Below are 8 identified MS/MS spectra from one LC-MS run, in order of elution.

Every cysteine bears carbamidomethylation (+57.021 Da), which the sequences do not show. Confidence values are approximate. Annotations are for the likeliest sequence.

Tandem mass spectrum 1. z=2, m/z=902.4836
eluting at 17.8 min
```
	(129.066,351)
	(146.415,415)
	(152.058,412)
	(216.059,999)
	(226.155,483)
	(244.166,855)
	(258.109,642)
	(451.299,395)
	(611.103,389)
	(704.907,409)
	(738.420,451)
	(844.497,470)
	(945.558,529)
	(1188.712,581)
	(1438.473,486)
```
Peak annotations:
y2 +PK 244.166
y7 738.420
y11 1188.712
b2 +GA 129.066
b3 +E 258.109
y2-H2O 226.155
Putative peptide: GAEQETPPKKPQPATPK (confidence 0.90)
Mods: none | Formula: C79H130N22O26 | Bond coverage: 5 of 16 | Protein: DNA polymerase III subunit gamma/tau (dnaX, B4EU77) | Taxon: Proteus mirabilis | Stretches of unproven order: G1-A2, Q4-T6, P7-K10, P11-T15, P16-K17

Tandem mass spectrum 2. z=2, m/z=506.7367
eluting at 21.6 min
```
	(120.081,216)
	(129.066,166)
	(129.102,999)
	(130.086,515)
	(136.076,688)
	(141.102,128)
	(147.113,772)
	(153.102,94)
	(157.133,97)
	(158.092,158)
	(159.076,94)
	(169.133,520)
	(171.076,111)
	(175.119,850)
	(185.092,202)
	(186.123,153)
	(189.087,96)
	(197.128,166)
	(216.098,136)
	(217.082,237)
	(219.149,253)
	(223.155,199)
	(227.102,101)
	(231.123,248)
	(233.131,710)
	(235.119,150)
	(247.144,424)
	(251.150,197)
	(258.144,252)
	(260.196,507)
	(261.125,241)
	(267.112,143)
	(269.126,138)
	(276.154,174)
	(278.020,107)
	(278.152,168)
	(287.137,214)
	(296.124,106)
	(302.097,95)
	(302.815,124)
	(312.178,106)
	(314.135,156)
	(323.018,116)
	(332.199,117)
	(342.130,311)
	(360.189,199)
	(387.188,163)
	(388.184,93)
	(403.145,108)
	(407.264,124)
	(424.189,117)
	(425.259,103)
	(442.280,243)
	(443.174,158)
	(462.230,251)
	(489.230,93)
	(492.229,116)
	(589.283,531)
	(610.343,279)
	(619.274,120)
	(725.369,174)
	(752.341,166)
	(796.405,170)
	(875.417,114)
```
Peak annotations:
y1 +K 147.113
y2 +E 276.154
y4 +SE 492.229
y5 +P 589.283
y6 +Y 752.341
b2 +M[Oxidation]L 261.125
b3 +Y 424.189
y1-H2O 129.102
y1-NH3 130.086
y2-H2O 258.144
y3-H2O 387.188
b2-CH4SO 197.128
b3-CH4SO 360.189
a2 233.131
internal-PSE-H2O 296.124
internal-PSE 314.135
internal-PSEE 443.174
immonium Y 136.076
Putative peptide: M[Oxidation]LYPSEEK (confidence 0.99)
Mods: oxidation on M1 | Formula: C44H69N9O16S | Bond coverage: 5 of 7 | Protein: 1,4-dihydroxy-2-naphthoyl-CoA synthase (menB, B4EZ40) | Taxon: Proteus mirabilis | Stretches of unproven order: M1-L2, S5-E6

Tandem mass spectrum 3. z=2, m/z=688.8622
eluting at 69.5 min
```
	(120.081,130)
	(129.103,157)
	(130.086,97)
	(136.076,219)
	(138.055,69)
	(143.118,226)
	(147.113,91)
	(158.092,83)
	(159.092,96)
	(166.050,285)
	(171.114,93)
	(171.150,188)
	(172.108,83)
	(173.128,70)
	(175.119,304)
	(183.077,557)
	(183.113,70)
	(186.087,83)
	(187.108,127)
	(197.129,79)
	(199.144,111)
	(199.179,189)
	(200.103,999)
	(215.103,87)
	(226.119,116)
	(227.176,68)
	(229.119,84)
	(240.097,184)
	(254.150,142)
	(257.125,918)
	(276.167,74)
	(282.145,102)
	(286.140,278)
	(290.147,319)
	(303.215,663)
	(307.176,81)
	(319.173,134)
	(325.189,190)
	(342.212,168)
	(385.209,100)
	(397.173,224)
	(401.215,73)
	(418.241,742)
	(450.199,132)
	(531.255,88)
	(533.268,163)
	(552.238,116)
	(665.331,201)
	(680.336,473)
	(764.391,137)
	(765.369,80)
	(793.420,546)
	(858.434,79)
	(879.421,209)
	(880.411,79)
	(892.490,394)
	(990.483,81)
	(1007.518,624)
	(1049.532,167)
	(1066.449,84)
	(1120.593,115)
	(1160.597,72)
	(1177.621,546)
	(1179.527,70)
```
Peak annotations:
y1 +K 147.113
y2 +R 303.215
y3 +D 418.241
y4 +D 533.268
y5 +F 680.336
y6 +L 793.420
y7 +V 892.490
y8 +D 1007.518
y9 +I 1120.593
y10 +G 1177.621
b2 +AQ 200.103
b3 +G 257.125
y1-H2O 129.103
y1-NH3 130.086
y3-NH3 401.215
y8-NH3 990.483
y10-NH3 1160.597
b2-NH3 183.077
b3-NH3 240.097
a2 172.108
internal-GI-CO 143.118
internal-QG-CO 158.092
internal-GI 171.114
internal-QG 186.087
internal-DV-CO 187.108
internal-DV 215.103
internal-ID 229.119
internal-GID 286.140
internal-GIDV 385.209
immonium F 120.081
Putative peptide: AQGIDVLFDDRK (confidence 0.99)
Mods: none | Formula: C60H97N17O20 | Bond coverage: 10 of 11 | Protein: Proline--tRNA ligase (proS, B4F249) | Taxon: Proteus mirabilis | Stretches of unproven order: A1-Q2

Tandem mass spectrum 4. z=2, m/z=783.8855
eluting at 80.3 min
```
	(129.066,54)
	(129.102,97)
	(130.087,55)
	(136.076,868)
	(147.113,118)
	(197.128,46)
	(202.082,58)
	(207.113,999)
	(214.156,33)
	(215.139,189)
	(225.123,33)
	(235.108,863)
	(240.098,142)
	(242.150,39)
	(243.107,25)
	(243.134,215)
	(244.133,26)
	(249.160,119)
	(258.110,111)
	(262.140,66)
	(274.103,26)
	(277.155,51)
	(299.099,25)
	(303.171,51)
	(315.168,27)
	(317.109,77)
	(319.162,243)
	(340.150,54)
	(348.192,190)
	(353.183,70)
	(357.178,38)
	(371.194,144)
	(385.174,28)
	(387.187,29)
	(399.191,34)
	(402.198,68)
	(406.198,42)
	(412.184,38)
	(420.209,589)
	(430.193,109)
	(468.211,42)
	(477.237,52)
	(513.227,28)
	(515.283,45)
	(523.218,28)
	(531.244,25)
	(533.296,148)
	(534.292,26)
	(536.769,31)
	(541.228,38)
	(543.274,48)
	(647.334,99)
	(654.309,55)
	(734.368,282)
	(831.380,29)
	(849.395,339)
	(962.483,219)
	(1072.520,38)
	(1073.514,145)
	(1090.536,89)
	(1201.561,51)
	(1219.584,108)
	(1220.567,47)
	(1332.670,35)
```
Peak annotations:
y1 +K 147.113
y2 +D 262.140
y3 +G 319.162
y4 +T 420.209
y5 +I 533.296
y6 +N 647.334
y7 +S 734.368
y8 +D 849.395
y9 +L 962.483
y10 +Q 1090.536
y11 +E 1219.584
y12 +L 1332.670
b2 +AY 235.108
b3 +L 348.192
b4 +E 477.237
y1-H2O 129.102
y1-NH3 130.087
y4-H2O 402.198
y5-H2O 515.283
y8-H2O 831.380
y10-H2O 1072.520
y10-NH3 1073.514
y10-H2O++ 536.769
y11-H2O 1201.561
a2 207.113
internal-IT-H2O 197.128
internal-SN 202.082
internal-QL-CO 214.156
internal-IT 215.139
internal-LE-H2O 225.123
internal-EQ-H2O 240.098
internal-QL 242.150
internal-LE 243.134
internal-YL-CO 249.160
internal-EQ 258.110
internal-TGD 274.103
internal-YL 277.155
internal-DSN-H2O 299.099
internal-SNI 315.168
internal-DSN 317.109
internal-LEQ-H2O 353.183
internal-QLD 357.178
internal-LEQ 371.194
internal-ITGD 387.187
internal-YLE 406.198
internal-LDSN 430.193
immonium Y 136.076
Putative peptide: AYLEQLDSNITGDK (confidence 0.99)
Mods: none | Formula: C67H107N17O26 | Bond coverage: 12 of 13 | Protein: Lipopolysaccharide export system protein LptA (lptA, B4EXK0) | Taxon: Proteus mirabilis | Stretches of unproven order: A1-Y2

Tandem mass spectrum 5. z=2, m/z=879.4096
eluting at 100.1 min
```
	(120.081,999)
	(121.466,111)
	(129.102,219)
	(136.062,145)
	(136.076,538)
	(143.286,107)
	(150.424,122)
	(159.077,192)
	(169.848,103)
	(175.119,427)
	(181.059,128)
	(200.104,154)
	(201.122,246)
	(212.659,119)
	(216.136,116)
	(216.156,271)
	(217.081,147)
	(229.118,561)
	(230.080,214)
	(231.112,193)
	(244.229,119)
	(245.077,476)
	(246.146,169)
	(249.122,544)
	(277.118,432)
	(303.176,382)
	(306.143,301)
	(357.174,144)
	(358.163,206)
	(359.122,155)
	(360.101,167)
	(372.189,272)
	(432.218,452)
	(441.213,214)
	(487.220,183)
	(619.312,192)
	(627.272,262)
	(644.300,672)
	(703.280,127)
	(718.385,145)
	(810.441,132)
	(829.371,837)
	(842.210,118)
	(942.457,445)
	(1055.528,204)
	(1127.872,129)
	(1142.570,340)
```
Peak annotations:
y1 +R 175.119
y2 +Q 303.176
y3 +E 432.218
y5 +PD 644.300
y7 +GQ 829.371
y8 +I 942.457
y9 +L 1055.528
y10 +S 1142.570
b2 +TG 159.077
b3 +F 306.143
b6 +YM[Oxidation]S 703.280
y5-NH3 627.272
internal-SL 201.122
internal-DE-CO 217.081
internal-DE 245.077
immonium F 120.081
immonium Y 136.076
Putative peptide: TGFYM[Oxidation]SLIGQPDEQR (confidence 0.99)
Mods: oxidation on M5 | Formula: C76H116N20O26S | Bond coverage: 10 of 14 | Protein: S-ribosylhomocysteine lyase (luxS, B4EUW0) | Taxon: Proteus mirabilis | Stretches of unproven order: T1-G2, Y4-M5, G9-Q10, P11-D12

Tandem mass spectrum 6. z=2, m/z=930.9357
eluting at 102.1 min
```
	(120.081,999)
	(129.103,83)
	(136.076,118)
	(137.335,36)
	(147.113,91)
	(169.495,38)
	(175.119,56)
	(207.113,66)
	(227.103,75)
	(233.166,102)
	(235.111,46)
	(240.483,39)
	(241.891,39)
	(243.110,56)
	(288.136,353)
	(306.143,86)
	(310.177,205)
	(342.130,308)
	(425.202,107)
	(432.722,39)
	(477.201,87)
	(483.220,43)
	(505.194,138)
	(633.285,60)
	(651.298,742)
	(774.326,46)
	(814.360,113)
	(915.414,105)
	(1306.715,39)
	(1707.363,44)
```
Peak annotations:
y1 +K 147.113
y2 +Y 310.177
y3 +D 425.202
y5 +PE 651.298
y6 +Y 814.360
y7 +T 915.414
b3 +ASF 306.143
y1-H2O 129.103
y5-H2O 633.285
b3-H2O 288.136
internal-PE 227.103
internal-NQ 243.110
internal-PED 342.130
internal-YPED 505.194
immonium F 120.081
immonium Y 136.076
Putative peptide: ASFIGDNQITYPEDYK (confidence 0.90)
Mods: none | Formula: C84H121N19O29 | Bond coverage: 7 of 15 | Protein: Glycosyl transferase (PMI3196, B4F152) | Taxon: Proteus mirabilis | Stretches of unproven order: A1-F3, I4-I9, P12-E13

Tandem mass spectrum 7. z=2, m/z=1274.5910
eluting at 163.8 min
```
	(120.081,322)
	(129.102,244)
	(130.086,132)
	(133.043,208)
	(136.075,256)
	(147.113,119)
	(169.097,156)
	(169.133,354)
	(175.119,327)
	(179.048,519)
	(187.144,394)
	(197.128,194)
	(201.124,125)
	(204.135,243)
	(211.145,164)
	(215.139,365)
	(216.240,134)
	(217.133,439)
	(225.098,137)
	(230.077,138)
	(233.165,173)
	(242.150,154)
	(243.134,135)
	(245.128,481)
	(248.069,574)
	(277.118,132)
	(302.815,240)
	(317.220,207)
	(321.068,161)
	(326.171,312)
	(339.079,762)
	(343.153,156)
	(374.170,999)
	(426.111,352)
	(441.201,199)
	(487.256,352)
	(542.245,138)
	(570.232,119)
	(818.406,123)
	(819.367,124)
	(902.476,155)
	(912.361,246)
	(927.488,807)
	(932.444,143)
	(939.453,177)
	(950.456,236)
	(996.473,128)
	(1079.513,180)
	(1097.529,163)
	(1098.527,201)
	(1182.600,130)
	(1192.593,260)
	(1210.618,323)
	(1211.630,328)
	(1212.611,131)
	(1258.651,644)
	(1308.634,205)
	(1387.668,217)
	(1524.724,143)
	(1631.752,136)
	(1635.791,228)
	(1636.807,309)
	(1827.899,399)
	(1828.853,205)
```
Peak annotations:
y1 +C 179.048
y2 +C 339.079
y3 +S 426.111
y7 912.361
b8 939.453
b9 +G 996.473
b10 +T 1097.529
b11 +I 1210.618
b15 1636.807
y2-H2O 321.068
b10-H2O 1079.513
b11-H2O 1192.593
a2 233.165
internal-PLD 326.171
internal-PFE 374.170
internal-ELPF 487.256
internal-PLDSE 542.245
immonium F 120.081
immonium C(cam) 133.043
b10 13C 1098.527
b11 13C 1211.630
Putative peptide: FLPLDSEHGTIPSELPFEISCC (confidence 0.90)
Mods: only the fixed ones | Formula: C113H170N26O37S2 | Bond coverage: 8 of 21 | Protein: Cell division protein ZapD (zapD, B4F0Z5) | Taxon: Proteus mirabilis | Stretches of unproven order: F1-H8, P12-L15, P16-I19

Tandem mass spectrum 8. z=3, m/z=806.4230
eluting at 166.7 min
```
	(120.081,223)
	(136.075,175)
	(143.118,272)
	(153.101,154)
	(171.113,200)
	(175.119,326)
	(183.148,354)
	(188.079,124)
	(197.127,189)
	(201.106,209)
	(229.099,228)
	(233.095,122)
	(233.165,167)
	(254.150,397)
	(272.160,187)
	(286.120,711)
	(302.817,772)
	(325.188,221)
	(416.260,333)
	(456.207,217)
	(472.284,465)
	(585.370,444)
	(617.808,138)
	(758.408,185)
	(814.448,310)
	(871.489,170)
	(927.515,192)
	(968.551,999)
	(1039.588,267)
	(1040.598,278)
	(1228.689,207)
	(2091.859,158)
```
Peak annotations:
y1 +R 175.119
y3 +IQ 416.260
y6 +NID 758.408
y7 +L 871.489
y8 +P 968.551
y9 +A 1039.588
internal-PMG 286.120
internal-PLN 325.188
internal-PVSGD 456.207
immonium F 120.081
immonium Y 136.075
y9 13C 1040.598
Putative peptide: FPVSGDYTIPMGLAPLNIDIQR (confidence 0.90)
Mods: none | Formula: C110H173N27O32S | Bond coverage: 6 of 21 | Protein: N-acetyltransferase domain-containing protein (PMI3113, B4F0S6) | Taxon: Proteus mirabilis | Stretches of unproven order: F1-L13, N17-D19, I20-Q21
Another precursor seems to contribute: GLTLSTLLNDLPISR (2+, m/z 806.97): b2 171.113, b3 272.160, y4 472.284, y5 585.370, y11 1228.689

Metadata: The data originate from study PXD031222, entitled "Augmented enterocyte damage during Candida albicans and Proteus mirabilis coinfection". Species in the dataset: Candida albicans and Proteus mirabilis HI4320. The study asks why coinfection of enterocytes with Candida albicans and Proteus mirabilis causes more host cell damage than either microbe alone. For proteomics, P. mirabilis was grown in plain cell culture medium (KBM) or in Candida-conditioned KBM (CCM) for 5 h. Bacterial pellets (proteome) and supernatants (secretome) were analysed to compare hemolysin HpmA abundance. Sample conditions: strain: HI4320; medium: KBM cell culture medium; treatment: none (unconditioned medium); time: 5 h. The digest was prepared with trypsin. MS/MS acquired on Q Exactive HF.